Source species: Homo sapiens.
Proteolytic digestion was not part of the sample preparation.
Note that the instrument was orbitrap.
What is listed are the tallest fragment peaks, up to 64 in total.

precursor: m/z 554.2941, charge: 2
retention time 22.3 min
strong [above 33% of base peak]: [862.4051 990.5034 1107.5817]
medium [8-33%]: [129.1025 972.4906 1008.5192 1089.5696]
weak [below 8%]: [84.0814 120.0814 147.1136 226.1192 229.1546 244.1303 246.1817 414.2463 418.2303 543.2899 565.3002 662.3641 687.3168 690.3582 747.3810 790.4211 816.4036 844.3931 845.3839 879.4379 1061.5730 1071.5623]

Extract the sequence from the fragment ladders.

For the precursor at m/z 554.2941 in charge state 2+, the neutral mass is 1106.574 Da.

y series, C-terminal end first, starting from the mass of water plus a proton (19.018):
y2 246.1817: +227.1639 = possibly K + V (order not shown)
y4 418.2303: +172.0486 = possibly D + G (order not shown)
y5 565.3002: +147.0699 = F
Last y ion to MH+: 542.28 = a stretch that the mass alone does not identify

b series, N-terminal residue first, counted from a proton (1.007):
b(n) 414.2463: +413.2390 = a stretch that the mass alone does not identify
b(n) 543.2899: +129.0436 = E
b(n) 690.3582: +147.0683 = F
b(n) 747.3810: +57.0228 = G
b(n) 862.4051: +115.0241 = D
b(n) 990.5034: +128.0983 = K
Interval from the last b ion to the full peptide (MH+ less H2O): 99.07 = V

Partial sequence: [gap 413.2390]EFGDKV.

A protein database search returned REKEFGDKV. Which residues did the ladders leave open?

413.2390: REK, 413.239 by calculation
The whole peptide comes to 1106.572 Da, against 1106.574 measured.

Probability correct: 0.99
Marked peaks: 84.0814 = imm(K-17), 120.0814 = imm(F), 229.1546 = y2-17, 244.1303 = internal-DK, 246.1817 = y2, 414.2463 = b3, 418.2303 = y4, 543.2899 = b4, 565.3002 = y5, 662.3641 = a5, 690.3582 = b5, 747.3810 = b6, 844.3931 = b7-18, 845.3839 = b7-17, 862.4051 = b7, 972.4906 = b8-18, 990.5034 = b8, 1107.5817 = p